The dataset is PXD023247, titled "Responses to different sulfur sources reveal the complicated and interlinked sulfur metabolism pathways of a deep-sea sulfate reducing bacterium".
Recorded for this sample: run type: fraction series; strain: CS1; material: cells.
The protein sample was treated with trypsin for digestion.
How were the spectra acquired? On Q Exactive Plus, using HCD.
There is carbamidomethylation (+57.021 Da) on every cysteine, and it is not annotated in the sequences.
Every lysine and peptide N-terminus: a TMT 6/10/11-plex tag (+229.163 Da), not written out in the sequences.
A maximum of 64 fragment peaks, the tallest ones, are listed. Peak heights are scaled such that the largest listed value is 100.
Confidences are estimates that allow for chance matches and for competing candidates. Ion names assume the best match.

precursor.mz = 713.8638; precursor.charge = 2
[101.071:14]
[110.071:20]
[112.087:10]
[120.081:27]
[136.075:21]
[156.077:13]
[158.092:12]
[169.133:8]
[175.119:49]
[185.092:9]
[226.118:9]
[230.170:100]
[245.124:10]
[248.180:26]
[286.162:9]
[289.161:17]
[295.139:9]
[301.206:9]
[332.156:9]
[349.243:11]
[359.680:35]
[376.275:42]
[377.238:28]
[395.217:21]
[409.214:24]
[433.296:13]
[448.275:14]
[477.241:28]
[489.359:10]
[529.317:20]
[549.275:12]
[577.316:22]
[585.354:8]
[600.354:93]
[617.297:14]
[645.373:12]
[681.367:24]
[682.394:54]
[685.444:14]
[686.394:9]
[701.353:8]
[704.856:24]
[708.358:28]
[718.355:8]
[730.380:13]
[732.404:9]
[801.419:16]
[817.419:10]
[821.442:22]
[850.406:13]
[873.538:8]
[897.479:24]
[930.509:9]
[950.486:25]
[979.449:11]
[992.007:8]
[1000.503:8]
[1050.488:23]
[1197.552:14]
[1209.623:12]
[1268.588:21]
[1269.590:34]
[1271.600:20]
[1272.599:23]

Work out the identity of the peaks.
- y1 +R, 175.119
- y4 +QSS, 477.241
- y7 +MIE, 850.406
- y8 +E, 979.449
- y9 +A, 1050.488
- b1 +F, 377.238
- b2 +A, 448.275
- b3 +E, 577.316
- b4 +M, 708.358
- b5 +I, 821.442
- b6 +E, 950.486
- y1-NH3, 158.092
- y2-NH3, 245.124
- y3-NH3, 332.156
- y6-H2O, 701.353
- a1, 349.243
- precursor-H2O(2+), 704.856
- imm. Q, 101.071
- imm. R-NH3, 112.087
- imm. F, 120.081
- intact tag, 230.170

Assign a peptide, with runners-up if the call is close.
{"FAEMIEQSSR": "near certain"}

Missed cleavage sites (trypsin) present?
It has none.

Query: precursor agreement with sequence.
That is an error of +0.4 ppm, since the calculated m/z is 713.8635.